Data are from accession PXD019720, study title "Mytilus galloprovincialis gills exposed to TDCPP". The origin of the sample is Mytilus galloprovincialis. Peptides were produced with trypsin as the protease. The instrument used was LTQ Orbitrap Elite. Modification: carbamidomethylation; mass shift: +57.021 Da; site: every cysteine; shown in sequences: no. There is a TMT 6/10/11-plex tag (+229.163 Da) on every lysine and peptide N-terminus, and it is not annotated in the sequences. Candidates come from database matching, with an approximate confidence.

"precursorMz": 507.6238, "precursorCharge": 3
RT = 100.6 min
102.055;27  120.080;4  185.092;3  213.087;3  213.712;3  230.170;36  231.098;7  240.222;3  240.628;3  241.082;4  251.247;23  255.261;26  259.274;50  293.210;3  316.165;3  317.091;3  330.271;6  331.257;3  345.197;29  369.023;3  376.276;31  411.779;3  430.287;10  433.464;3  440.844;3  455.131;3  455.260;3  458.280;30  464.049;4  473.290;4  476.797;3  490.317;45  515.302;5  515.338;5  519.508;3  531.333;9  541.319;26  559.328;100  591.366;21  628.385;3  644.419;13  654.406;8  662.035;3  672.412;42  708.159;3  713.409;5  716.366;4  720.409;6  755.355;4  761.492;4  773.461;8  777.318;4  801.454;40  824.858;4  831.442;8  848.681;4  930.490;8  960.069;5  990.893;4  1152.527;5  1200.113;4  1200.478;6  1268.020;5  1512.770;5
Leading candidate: DLTIEETNK
Confidence in the match: 0.99
PTMs: only the fixed ones
Calculated monoisotopic mass: 1519.8499 Da
Neutral mass: 1519.850 Da
Fragment annotation: 102.055 (E immonium), 213.087 (ET-H2O internal), 230.170 (tag ion), 231.098 (ET internal), 345.197 (b1), 376.276 (y1), 430.287 (a2), 458.280 (b2), 473.290 (y2-NH3), 490.317 (y2), 531.333 (a3), 541.319 (b3-H2O), 559.328 (b3), 591.366 (y3), 644.419 (a4), 654.406 (b4-H2O), 672.412 (b4), 720.409 (y4), 773.461 (a5), 801.454 (b5), 831.442 (y5-H2O), 930.490 (b6)